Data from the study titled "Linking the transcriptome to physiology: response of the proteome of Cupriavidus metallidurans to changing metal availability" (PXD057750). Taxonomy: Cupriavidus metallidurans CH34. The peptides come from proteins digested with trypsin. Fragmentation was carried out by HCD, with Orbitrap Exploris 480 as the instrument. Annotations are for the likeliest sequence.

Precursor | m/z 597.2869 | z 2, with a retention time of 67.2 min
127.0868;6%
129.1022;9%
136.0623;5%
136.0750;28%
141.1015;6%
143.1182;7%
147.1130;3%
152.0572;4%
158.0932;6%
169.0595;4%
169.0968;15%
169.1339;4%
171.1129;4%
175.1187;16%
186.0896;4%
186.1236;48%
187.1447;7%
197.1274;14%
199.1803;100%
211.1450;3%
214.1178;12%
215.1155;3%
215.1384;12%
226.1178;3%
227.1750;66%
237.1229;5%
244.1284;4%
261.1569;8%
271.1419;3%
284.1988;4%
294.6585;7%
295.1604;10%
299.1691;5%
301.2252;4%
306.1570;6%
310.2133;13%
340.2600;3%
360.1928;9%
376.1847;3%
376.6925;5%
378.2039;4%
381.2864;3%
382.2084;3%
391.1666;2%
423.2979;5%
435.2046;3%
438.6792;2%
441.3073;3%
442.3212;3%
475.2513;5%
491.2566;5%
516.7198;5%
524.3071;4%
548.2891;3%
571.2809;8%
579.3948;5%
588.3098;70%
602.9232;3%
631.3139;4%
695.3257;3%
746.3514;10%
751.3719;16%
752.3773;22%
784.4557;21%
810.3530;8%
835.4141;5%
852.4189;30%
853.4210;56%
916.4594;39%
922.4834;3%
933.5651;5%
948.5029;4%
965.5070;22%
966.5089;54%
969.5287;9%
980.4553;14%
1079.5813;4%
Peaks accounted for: [(175.12, "y1 +R"), (306.16, "y2 +M"), (435.20, "y3 +E"), (548.29, "y4 +I"), (695.33, "y5 +M[+15.9949]"), (810.35, "y6 +D"), (980.46, "y8 +GL"), (214.12, "b2 +NV"), (271.14, "b3 +G"), (158.09, "y1-NH3"), (746.35, "y6-CH4SO"), (916.46, "y8-CH4SO"), (186.12, "a2")]
Candidate: NVGLDM[+15.9949]IEMR (0.90)
Chemical formula: C48H84N14O17S2
Mass error: +1.0 ppm
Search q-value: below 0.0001
Organism: Cupriavidus metallidurans
Further peaks fit a co-eluting peptide: LIITYPASTGR (2+, m/z 596.34): b2 227.18, b3 340.26, b4 441.31, y5 491.26, y6 588.31, y7 751.37, y9 965.51